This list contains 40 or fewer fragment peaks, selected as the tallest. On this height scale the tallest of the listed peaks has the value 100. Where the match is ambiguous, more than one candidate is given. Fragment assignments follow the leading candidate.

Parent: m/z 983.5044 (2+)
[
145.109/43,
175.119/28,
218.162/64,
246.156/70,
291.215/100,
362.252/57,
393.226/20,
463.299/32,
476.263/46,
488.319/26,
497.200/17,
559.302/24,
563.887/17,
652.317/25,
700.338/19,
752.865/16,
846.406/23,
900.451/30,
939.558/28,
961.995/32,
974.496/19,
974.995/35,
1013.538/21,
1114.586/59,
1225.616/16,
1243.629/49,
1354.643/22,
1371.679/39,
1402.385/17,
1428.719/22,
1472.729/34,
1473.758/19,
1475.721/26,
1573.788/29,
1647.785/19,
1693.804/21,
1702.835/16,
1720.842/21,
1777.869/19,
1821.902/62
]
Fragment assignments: y1 +K[+144.1021] at 291.215, y2 +A at 362.252, y3 +T at 463.299, y7 at 900.451, y8 +I at 1013.538, y9 +T at 1114.586, y10 +E at 1243.629, y11 +Q at 1371.679, y12 +T at 1472.729, y13 +T at 1573.788, y14 +F at 1720.842, b1 +[+144.1021]-T at 246.156, b2 +F at 393.226, y10-H2O at 1225.616, y11-NH3 at 1354.643, y14-H2O at 1702.835, b3-H2O at 476.263, a1 at 218.162, precursor-H2O^2 at 974.496, precursor-NH3^2 at 974.995, tag ion at 145.109
Sequence: [+144.1021]-TFTTQETITNAETAK[+144.1021] and a sodium ion in place of a proton (+21.982 Da), position not fixed by the fragments
Probability: 90%
Competing matches: none found

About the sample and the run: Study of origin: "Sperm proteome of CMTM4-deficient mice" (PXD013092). Organism(s): Mus musculus. Sample conditions: material: sperm; itraq mix: Cmtm4 knockout and wild type. The digest was prepared with trypsin. Measured on Q Exactive.